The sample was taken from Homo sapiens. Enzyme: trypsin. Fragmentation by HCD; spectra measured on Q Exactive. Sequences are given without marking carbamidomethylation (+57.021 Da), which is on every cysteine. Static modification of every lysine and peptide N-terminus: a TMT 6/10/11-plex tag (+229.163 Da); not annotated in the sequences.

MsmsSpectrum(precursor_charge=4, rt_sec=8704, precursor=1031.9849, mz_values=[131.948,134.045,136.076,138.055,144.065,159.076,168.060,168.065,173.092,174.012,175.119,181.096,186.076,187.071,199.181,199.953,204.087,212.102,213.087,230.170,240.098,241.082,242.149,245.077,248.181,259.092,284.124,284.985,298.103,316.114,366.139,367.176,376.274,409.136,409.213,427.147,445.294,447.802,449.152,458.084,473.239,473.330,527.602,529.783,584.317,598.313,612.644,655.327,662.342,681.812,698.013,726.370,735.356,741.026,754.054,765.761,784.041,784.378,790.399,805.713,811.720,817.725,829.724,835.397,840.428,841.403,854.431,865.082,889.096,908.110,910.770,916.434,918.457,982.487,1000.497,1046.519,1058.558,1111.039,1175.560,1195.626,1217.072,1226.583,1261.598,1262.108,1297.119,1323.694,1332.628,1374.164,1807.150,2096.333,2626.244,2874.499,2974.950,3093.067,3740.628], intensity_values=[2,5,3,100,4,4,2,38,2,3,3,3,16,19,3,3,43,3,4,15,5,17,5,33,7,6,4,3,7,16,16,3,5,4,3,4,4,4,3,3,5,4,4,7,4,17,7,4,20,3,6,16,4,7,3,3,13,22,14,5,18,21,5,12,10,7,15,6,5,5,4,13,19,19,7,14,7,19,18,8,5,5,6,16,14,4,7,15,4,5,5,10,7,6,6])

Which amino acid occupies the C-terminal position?
D, that is, aspartate.

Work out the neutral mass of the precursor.
Neutral mass = 4 × (m/z − 1.00728) = 4123.910 Da.

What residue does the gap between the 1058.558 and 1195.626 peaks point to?
A residue mass of 137.059, that of histidine (H), matches the observed gap of 137.068.

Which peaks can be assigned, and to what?
y1 +D at 134.045, y4 +GEE at 449.152, b5²⁺ at 409.213, b6²⁺ +Q at 473.239, b7 +L at 1058.558, b7²⁺ at 529.783, b8 +H at 1195.626, b8²⁺ at 598.313, b9²⁺ +Q at 662.342, b10²⁺ +Q at 726.370, b11²⁺ +Q at 790.399, b12²⁺ +Q at 854.431, b13²⁺ +Q at 918.457, b13³⁺ at 612.644, b14²⁺ +Q at 982.487, b14³⁺ at 655.327, b15²⁺ +Q at 1046.519, b15³⁺ at 698.013, b16²⁺ +E at 1111.039, b16³⁺ at 741.026, b17²⁺ +E at 1175.560, b17³⁺ at 784.041, b18³⁺ +T at 817.725, b19²⁺ +A at 1261.598, b19³⁺ at 841.403, b20²⁺ +A at 1297.119, b20³⁺ at 865.082, b21²⁺ +A at 1332.628, y2-H2O at 245.077, b18-H2O²⁺ at 1217.072, b22-H2O²⁺ at 1374.164, internal GEE-H2O at 298.103, internal GEE at 316.114, cleaved tag at 230.170, b17³⁺ M+1 at 784.378, b19²⁺ M+1 at 1262.108

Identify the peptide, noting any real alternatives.
RAACEQLHQQQQQQQEETAAATLLLQGEEEGEED (0.99)

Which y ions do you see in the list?
y1 and y4.